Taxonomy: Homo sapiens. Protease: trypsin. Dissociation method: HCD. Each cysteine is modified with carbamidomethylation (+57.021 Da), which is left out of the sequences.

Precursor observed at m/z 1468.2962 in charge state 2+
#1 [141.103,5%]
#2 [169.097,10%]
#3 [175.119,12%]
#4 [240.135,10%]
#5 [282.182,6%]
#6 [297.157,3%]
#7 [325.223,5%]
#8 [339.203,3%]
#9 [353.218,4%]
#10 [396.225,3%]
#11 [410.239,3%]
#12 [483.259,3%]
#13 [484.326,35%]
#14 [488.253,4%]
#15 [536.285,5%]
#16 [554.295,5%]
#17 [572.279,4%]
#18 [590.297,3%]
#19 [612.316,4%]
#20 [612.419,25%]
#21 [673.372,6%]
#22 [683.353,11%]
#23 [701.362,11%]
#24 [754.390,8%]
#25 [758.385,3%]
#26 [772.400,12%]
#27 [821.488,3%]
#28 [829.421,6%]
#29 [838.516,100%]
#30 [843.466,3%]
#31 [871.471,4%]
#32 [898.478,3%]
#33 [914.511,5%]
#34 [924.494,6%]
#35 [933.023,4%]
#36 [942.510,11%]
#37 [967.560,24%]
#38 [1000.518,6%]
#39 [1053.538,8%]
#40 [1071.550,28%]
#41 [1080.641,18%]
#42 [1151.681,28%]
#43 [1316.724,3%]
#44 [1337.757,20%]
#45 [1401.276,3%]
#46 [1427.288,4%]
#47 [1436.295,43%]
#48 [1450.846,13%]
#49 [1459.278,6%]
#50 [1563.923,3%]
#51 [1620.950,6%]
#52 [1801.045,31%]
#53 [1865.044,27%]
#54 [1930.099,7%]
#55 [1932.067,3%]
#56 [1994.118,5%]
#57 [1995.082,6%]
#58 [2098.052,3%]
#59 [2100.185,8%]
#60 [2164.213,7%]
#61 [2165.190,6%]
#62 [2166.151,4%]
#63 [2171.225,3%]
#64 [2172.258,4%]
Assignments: 141.103 [a2], 169.097 [b2], 175.119 [y1], 240.135 [b3], 282.182 [int PAL], 325.223 [a4], 339.203 [int PALG], 353.218 [b4], 396.225 [int PALGG], 410.239 [b5], 483.259 [int PALGGS], 484.326 [y4], 536.285 [b7-H2O], 554.295 [b7], 612.419 [y5], 673.372 [a8], 683.353 [b8-H2O], 701.362 [b8], 754.390 [b9-H2O], 772.400 [b9], 821.488 [y7-NH3], 829.421 [b10], 838.516 [y7], 914.511 [a11], 924.494 [b11-H2O], 933.023 [y16^2+], 942.510 [b11], 967.560 [y8], 1053.538 [b12-H2O], 1071.550 [b12], 1080.641 [y9], 1151.681 [y10], 1337.757 [y11], 1436.295 [prec-CH4SO^2+], 1450.846 [y12], 1459.278 [prec-H2O^2+], 1563.923 [y13], 1620.950 [y14], 1801.045 [y16-CH4SO], 1865.044 [y16], 2100.185 [y19-CH4SO], 2171.225 [y20-CH4SO]
Putative peptide: APALGGSFAGLEPM(+15.99)GLLWALEPEKPLVR (confidence 99%)
Modified residues: oxidation on M14
Molecular formula: C136H215N33O37S
Calculated monoisotopic mass: 2934.5677 Da
Precursor mass error: +3.4 ppm
Intensity explained: 86%
Bonds covered: 21 of 27
Measured neutral mass: 2934.578 Da
Stretches of unproven order: A1-P2, G6-S7, P13-M14, P22-E23, P25-V27